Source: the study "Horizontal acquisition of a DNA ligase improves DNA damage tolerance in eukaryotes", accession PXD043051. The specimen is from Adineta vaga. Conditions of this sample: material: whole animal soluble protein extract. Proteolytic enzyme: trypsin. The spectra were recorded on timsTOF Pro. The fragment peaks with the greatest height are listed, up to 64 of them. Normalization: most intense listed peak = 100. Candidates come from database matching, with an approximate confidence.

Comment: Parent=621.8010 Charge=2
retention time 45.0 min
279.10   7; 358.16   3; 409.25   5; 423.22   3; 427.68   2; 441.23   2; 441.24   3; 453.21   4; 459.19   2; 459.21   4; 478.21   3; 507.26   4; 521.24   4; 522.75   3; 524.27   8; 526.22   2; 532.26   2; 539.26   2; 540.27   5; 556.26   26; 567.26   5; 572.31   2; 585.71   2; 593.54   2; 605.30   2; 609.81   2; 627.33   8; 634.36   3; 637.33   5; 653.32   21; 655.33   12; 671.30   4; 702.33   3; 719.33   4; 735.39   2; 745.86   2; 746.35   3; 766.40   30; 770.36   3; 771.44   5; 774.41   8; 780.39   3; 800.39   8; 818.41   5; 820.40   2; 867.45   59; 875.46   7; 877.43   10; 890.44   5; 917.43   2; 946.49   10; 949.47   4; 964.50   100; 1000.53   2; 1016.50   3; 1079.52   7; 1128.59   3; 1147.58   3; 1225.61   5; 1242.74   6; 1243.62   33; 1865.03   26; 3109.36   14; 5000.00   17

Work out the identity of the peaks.
409.25 (y3 +VYK), 524.27 (y4 +D), 653.32 (y5 +E), 766.40 (y6 +I), 867.45 (y7 +T), 964.50 (y8 +P), 1079.52 (y9 +D), 540.27 (y9^2+), 279.10 (b2 +YD), 719.33 (b6), 946.49 (y8-H2O), 459.19 (b4-H2O), 358.16 (internal IED), 459.21 (internal TIED), 556.26 (internal PTIED), 655.33 (internal PTIEDV)

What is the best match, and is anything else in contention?
YDPTIEDVYK
Reliability: firm

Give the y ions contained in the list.
y3, y4, y5, y6, y7, y8 and y9.